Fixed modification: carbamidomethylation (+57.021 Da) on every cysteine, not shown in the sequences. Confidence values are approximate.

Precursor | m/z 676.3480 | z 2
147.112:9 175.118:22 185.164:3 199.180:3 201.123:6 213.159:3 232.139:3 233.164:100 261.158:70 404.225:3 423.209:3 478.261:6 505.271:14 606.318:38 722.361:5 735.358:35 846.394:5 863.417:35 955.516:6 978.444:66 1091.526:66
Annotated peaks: y1 (175.118) | y2 (232.139) | a2 (233.164) | b2 (261.158) | y4 (404.225) | y8-H2O^2+ (423.209) | y5 (505.271) | y6 (606.318) | y7 (735.358) | y8-NH3 (846.394) | y8 (863.417) | y9 (978.444) | y10 (1091.526)
Plausible peptides:
1) FLLDQETTTAGR [very high, 99%]
Calculated monoisotopic mass: 1350.6779 Da
Backbone bonds with an ion: 9 of 11
Neutral mass: 1350.681 Da
Order not shown by the fragments: F1-L2, T9-A10

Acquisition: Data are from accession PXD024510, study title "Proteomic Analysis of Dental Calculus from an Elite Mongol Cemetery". Recorded for this sample: organism: Homo sapiens; material: dental calculus (archaeological); extract: SP3 protein extraction, trypsin digest. Proteins were proteolysed with trypsin. Instrument for these spectra: Q Exactive.